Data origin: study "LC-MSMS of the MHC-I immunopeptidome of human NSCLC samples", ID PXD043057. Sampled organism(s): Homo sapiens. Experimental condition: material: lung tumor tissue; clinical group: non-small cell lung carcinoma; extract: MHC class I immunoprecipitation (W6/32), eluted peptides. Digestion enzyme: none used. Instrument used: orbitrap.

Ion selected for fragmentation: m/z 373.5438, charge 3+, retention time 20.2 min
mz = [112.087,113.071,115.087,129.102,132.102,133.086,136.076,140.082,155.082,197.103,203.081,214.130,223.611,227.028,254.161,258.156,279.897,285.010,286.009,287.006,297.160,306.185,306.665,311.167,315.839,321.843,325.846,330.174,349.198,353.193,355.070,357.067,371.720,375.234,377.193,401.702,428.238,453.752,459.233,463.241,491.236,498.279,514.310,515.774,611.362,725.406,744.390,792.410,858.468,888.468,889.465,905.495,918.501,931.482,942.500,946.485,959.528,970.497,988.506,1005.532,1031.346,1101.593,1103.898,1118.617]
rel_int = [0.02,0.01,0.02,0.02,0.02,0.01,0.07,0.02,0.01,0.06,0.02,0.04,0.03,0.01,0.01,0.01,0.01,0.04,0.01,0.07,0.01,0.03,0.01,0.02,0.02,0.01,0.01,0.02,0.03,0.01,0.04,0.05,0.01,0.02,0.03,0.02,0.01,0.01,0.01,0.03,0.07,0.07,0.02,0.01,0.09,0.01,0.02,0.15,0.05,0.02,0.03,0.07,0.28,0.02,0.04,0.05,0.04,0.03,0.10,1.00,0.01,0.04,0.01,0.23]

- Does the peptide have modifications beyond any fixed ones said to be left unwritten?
  None to report.

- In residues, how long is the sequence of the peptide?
  Peptide length = 9 residues.

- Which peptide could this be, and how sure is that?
  GRYNPRRSL (confidence 99%)

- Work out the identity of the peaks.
  imm(R-17) at 112.09; y1 at 132.10; imm(Y) at 136.08; b2-17 at 197.10; b2 at 214.13; y5-17^2 at 306.19; a3 at 349.20; y6^2 at 371.72; y3 at 375.23; b3 at 377.19; a4 at 463.24; b4 at 491.24; y4-17 at 514.31; y5-17 at 611.36; y6-17 at 725.41; b6 at 744.39; y7-17 at 888.47; y7 at 905.50; b8-17 at 970.50; prec at 1118.62

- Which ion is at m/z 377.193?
  For m/z 377.193, the assignment is b3: the first 3 residues (GRY), charge 1+.

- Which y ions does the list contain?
  y1, y3, y6 and y7.

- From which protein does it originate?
  DNA replication licensing factor MCM7 (MCM7, P33993), residues 493 to 501.